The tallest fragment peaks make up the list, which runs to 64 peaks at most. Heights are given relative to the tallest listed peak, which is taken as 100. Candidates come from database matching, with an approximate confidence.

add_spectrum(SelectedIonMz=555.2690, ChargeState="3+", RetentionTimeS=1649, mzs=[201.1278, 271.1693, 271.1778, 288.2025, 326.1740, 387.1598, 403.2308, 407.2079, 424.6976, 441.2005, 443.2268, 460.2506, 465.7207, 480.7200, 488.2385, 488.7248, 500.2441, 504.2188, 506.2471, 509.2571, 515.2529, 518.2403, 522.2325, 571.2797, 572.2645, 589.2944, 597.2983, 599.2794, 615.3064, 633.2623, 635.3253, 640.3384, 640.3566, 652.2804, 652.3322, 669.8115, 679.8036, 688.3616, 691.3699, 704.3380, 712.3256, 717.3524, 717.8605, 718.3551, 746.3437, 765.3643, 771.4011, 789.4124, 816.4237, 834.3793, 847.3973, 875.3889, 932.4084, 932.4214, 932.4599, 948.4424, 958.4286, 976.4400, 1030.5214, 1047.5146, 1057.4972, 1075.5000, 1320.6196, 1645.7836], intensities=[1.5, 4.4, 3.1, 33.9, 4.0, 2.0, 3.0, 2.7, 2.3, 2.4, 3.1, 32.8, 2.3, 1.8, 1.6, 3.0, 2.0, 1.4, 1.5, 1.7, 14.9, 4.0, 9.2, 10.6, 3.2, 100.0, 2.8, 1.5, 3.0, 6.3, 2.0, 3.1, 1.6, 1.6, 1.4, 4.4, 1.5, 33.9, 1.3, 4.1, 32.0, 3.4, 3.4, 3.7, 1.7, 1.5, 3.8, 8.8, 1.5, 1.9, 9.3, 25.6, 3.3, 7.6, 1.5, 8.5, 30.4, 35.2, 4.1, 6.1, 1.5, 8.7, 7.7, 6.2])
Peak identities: none
Matches: not identified

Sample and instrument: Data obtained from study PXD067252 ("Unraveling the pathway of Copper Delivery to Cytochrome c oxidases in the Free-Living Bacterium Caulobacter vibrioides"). Derived from Caulobacter vibrioides NA1000. Conditions of this sample: strain: NA1000; material: whole cells. Proteolytic enzyme: trypsin. These spectra were measured on timsTOF Pro.